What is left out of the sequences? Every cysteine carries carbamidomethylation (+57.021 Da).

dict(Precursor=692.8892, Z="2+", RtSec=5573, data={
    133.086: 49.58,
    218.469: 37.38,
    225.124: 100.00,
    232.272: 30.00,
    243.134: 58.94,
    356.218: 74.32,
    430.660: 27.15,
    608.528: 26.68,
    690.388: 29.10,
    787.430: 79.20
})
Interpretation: [Acetyl]-SILLEPPELGFK, 90%
Elemental formula: C66H105N13O19; Mass error: -0.8 ppm; Intensity explained: 67%; Backbone bonds with an ion: 4 of 11; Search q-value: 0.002; Protein match: MSP domain-containing protein (KXV57_005552, A0A9P8NI34); Location: 2-13; Organism: Aspergillus fumigatus
Peak labels: 690.388 is y6, 787.430 is y7 +P, 243.134 is b2 +[Acetyl]-SI, 356.218 is b3 +L, 225.124 is b2-18

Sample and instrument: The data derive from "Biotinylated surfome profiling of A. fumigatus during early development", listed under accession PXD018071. Organism: Aspergillus fumigatus CEA10. The enzyme used for digestion was trypsin. Spectrometer: Q Exactive HF.